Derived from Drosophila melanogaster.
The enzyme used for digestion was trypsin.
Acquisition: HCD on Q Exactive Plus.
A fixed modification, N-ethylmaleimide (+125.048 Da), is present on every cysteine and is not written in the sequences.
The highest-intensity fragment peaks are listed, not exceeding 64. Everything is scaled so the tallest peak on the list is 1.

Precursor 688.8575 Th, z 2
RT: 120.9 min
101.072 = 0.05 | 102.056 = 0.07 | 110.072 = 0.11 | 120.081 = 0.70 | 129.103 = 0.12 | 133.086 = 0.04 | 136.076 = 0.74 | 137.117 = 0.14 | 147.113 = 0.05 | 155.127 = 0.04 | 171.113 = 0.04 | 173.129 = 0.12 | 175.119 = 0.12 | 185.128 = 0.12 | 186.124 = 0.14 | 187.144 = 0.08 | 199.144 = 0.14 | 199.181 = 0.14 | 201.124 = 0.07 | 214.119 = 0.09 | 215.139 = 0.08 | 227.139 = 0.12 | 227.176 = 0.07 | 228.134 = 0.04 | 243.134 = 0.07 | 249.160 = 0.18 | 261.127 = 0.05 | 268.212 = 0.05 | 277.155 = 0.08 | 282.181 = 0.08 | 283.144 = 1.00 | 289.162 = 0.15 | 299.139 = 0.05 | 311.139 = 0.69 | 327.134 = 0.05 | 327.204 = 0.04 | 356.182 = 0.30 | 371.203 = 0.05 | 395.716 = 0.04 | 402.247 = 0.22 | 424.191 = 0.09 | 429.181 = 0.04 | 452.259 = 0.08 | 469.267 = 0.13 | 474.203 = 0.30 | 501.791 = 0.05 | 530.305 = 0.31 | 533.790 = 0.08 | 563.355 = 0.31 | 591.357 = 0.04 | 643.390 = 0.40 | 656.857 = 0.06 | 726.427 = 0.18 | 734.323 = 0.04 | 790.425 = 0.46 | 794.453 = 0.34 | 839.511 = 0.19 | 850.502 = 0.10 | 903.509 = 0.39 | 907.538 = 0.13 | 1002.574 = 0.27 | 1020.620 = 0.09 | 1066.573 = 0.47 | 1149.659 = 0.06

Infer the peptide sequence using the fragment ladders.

Converting the precursor at m/z 688.8575 (2+) to neutral mass gives 1375.700 Da.

y ladder, read from the C-terminal end, beginning with water plus a proton (19.018):
y1 175.119: +156.101 = R
y2 289.162: +114.043 = N
y3 402.247: +113.085 = L/I
y4 530.305: +128.058 = Q
y5 643.390: +113.085 = L/I
y6 790.425: +147.035 = M(+15.99)
y7 903.509: +113.084 = L/I
y8 1066.573: +163.064 = Y
From the final y ion to the full peptide (MH+): 310.13 = possibly F + Y

b series, read from the N-terminus, beginning at a proton (1.007):
b2 311.139: +310.132 = possibly F + Y
b3 474.203: +163.064 = Y
b5 734.323: +260.120 = possibly L/I + M(+15.99), or P + Y

Together the steps give {310.132}YLM(ox)LQLNR, with each open stretch written as its mass. L is written for L/I.

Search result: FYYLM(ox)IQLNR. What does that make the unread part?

310.132 = FY (calculated 310.132)
Peptide mass: 1375.696 Da (calculated).

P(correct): 99%
Annotated peaks: imm Q = 101.072; imm F = 120.081; imm Y = 136.076; y1 = 175.119; int. LN = 228.134; int. YL-CO = 249.160; int. LM(ox) = 261.127; int. YL = 277.155; a2 = 283.144; y2 = 289.162; int. YY-CO = 299.139; b2 = 311.139; int. YY = 327.134; y6++ = 395.716; y3 = 402.247; int. YLM(ox) = 424.191; y7++ = 452.259; b3 = 474.203; y8-CH4SO++ = 501.791; y4 = 530.305; y8++ = 533.790; y5 = 643.390; prec-CH4SO++ = 656.857; y6-CH4SO = 726.427; b5 = 734.323; y6 = 790.425; y7-CH4SO = 839.511; y7 = 903.509; y8-CH4SO = 1002.574; y8 = 1066.573